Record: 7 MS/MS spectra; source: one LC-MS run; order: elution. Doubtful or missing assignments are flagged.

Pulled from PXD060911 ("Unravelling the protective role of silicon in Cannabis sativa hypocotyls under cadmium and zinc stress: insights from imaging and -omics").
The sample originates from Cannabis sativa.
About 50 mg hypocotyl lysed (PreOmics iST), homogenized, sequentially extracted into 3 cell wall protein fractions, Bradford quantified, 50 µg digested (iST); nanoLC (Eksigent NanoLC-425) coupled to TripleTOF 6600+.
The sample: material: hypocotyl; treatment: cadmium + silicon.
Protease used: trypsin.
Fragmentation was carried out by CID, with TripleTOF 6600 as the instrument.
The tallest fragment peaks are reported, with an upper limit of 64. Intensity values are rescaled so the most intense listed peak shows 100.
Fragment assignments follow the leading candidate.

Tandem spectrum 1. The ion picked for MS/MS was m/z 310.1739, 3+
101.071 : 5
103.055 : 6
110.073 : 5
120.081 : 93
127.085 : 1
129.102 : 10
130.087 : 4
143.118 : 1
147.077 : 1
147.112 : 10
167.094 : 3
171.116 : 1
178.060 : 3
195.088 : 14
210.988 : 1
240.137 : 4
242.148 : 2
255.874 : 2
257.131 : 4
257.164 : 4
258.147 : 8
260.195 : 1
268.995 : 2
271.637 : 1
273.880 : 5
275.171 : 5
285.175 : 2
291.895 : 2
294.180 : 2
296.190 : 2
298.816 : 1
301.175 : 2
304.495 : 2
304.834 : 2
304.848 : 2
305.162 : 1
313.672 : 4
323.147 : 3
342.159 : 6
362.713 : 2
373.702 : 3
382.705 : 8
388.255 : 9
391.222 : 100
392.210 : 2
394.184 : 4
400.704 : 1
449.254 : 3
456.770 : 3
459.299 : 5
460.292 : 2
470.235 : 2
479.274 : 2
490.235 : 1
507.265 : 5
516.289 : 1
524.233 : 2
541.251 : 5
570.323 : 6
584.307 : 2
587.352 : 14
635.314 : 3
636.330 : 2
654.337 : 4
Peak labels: y1 +K (147.112), y2 +Q (275.171), y3 +L (388.255), y4 +A (459.299), y5 +Q (587.352), y5²⁺ (294.180), y6²⁺ +H (362.713), y7²⁺ +G (391.222), b3 +FGH (342.159), b5 +QA (541.251), b6 +L (654.337), y1-H2O (129.102), y1-NH3 (130.087), y2-NH3 (258.147), y5-NH3 (570.323), y7-NH3²⁺ (382.705), b5-NH3 (524.233), b6-H2O (636.330), precursor-NH3³⁺ (304.495), int GH-CO (167.094), int GH (195.088), int GHQ (323.147), int GHQA (394.184), imm Q (101.071), imm H (110.073), imm F (120.081)
Best candidate: FGHQALQK - 99%

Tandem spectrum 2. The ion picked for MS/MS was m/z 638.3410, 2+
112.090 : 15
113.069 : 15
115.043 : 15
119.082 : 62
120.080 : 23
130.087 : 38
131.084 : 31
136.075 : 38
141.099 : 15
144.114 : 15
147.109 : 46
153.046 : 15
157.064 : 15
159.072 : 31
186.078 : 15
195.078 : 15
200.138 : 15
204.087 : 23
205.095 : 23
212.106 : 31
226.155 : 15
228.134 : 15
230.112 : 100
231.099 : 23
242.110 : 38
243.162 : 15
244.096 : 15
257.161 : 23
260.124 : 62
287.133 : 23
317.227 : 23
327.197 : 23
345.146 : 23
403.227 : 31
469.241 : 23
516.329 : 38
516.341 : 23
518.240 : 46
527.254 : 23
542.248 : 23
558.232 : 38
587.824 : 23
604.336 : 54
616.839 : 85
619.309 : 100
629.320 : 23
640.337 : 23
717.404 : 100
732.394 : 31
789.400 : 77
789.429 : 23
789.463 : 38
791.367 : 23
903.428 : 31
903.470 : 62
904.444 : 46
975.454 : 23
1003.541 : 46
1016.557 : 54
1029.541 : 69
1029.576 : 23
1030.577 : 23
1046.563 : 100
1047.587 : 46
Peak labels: y3 +QQK (403.227), y5 +TD (619.309), y6 +L (732.394), y7 +G (789.400), y8 +N (903.470), y9 +L (1016.557), b3 +TGT (260.124), y1-NH3 (130.087), y2-H2O (257.161), b3-H2O (242.110), b5-H2O (469.241), b6-NH3 (527.254), b7-NH3 (640.337), a2 (131.084), precursor-H2O²⁺ (629.320)
Best candidate: TGTLNGLTDQQK - 90%

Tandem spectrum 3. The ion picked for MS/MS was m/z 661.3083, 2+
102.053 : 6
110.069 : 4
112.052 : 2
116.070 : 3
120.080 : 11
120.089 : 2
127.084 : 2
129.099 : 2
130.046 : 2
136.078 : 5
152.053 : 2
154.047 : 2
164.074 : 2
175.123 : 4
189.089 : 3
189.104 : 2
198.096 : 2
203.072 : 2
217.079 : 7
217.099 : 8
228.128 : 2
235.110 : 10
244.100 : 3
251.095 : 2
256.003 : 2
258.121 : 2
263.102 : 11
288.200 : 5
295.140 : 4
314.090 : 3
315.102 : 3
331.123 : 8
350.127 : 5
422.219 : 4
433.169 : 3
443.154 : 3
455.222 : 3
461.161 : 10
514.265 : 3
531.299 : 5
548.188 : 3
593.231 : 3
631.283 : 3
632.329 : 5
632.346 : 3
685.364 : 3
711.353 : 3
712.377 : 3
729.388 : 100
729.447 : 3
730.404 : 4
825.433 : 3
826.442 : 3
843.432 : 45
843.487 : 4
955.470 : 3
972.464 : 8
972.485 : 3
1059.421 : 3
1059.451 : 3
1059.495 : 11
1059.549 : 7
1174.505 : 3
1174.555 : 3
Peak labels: y2 +LR (288.200), y4 +NE (531.299), y5 +T (632.329), y6 +P (729.388), y7 +N (843.432), y7²⁺ (422.219), y8 +E (972.485), y9 +S (1059.495), y10 +D (1174.555), b2 +FD (263.102), b5 +SEN (593.231), y4-NH3 (514.265), y7-H2O (825.433), b4-H2O (461.161), a2 (235.110), int SEN (331.123), imm E (102.053), imm F (120.080), y7-H2O 13C (826.442)
Best candidate: FDSENPTNELR - 99%

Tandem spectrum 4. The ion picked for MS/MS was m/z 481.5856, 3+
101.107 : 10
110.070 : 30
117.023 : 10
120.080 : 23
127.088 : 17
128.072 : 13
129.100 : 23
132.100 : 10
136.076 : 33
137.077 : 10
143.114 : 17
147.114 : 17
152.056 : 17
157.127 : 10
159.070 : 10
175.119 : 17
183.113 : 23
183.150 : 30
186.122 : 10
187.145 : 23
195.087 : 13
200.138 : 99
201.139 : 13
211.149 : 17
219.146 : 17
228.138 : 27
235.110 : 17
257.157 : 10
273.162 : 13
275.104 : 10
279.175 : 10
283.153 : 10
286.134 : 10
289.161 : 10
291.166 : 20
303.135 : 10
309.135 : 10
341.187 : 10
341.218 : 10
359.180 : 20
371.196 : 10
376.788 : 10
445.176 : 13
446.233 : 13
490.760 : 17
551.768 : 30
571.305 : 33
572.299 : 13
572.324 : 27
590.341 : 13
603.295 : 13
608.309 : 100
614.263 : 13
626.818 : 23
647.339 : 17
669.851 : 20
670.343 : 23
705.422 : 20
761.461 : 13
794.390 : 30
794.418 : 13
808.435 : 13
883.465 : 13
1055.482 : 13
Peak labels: y1 +K (147.114), y3 +SG (291.166), y7 (647.339), y8 +F (794.418), y11²⁺ +NGH (551.768), y12²⁺ +I (608.309), b2 +NL (228.138), b3 +I (341.218), a2 (200.138), imm K (101.107), imm H (110.070), imm F (120.080)
Best candidate: NLINGHFVDAASGK - 90%

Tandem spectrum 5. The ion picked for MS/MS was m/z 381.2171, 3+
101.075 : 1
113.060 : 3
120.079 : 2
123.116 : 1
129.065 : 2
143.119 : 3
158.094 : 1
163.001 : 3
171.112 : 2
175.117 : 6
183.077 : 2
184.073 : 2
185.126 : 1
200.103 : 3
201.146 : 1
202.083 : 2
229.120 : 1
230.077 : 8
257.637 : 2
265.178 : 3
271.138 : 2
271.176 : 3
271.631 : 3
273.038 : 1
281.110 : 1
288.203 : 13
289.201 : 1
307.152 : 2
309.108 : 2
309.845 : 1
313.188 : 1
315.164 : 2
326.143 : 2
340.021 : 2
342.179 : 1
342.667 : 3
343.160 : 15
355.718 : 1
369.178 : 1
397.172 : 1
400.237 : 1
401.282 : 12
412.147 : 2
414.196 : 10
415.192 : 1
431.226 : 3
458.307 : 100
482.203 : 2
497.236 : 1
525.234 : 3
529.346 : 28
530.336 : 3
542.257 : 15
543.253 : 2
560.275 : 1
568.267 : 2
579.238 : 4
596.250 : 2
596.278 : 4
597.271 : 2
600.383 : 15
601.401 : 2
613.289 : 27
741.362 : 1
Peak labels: y1 +R (175.117), y2 +L (288.203), y3 +L (401.282), y3²⁺ (201.146), y4 +G (458.307), y5 +A (529.346), y5²⁺ (265.178), y6 +A (600.383), y8²⁺ +AQ (400.237), b2 +ND (230.077), b3 +I (343.160), b4 +A (414.196), b5 +Q (542.257), b6 +A (613.289), b8 +AG (741.362), y1-NH3 (158.094), y2-NH3 (271.176), b4-NH3 (397.172), b5-NH3 (525.234), b6-NH3 (596.278), a2 (202.083), a3 (315.164), int AG (129.065), int GL-CO (143.119), int GL (171.112), int IA (185.126), int AQ (200.103), int AQA (271.138), int IAQ (313.188)
Best candidate: NDIAQAAGLLR - 99%

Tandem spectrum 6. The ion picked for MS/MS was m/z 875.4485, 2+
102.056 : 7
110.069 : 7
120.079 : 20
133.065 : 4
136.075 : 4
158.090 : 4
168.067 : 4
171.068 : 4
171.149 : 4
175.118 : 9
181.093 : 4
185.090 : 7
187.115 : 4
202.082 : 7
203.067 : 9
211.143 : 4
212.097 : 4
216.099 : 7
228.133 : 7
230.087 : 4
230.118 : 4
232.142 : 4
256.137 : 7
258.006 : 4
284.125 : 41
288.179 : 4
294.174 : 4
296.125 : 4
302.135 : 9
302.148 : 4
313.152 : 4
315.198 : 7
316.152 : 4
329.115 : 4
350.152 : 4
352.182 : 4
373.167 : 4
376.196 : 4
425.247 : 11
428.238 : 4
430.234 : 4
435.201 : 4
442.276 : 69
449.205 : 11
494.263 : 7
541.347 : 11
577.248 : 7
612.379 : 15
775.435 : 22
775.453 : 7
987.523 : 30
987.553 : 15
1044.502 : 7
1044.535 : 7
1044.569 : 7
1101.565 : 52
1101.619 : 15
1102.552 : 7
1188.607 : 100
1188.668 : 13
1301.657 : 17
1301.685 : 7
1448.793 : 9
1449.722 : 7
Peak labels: y1 +R (175.118), y2 +G (232.142), y4 +PL (442.276), y5 +V (541.347), y6 +A (612.379), y7 +Y (775.453), y9 +PD (987.523), y9²⁺ (494.263), y10 +G (1044.535), y11 +G (1101.565), y12 +S (1188.607), y13 +L (1301.685), b2 +DS (203.067), b3 +V (302.135), b4 +F (449.205), y1-NH3 (158.090), y4-NH3 (425.247), b3-H2O (284.125), int SGG (202.082), int PL (211.143), imm F (120.079), imm Y (136.075)
Best candidate: DSVFLSGGPDYAVPLGR - 99%

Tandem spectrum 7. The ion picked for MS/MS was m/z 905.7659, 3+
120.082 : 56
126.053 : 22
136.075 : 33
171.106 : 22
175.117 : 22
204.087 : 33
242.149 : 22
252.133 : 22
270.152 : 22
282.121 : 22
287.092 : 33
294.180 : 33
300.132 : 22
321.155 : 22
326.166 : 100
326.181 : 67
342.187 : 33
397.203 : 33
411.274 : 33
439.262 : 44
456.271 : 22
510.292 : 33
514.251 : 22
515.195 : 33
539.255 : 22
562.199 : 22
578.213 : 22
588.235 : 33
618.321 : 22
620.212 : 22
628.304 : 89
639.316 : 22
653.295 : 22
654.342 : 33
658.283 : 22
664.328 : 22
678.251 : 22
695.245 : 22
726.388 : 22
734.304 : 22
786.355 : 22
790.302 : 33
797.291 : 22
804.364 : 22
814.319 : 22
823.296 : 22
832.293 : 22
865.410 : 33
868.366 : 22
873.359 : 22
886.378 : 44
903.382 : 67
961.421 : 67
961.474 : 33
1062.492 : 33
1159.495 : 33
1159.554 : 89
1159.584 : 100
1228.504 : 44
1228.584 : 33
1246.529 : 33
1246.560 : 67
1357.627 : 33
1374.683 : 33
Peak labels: y2 +FK (294.180), y5 +NGY (628.304), y9 (1062.492), y10 +P (1159.554), y11 +S (1246.560), b10 (903.382), y11-H2O (1228.584), y12-NH3 (1357.627), b9-H2O (814.319), int PLDIQS (654.342), imm F (120.082), imm Y (136.075)
Best candidate: SSGSGDNNLAPLDIQSPTAFDNGYFK - 60%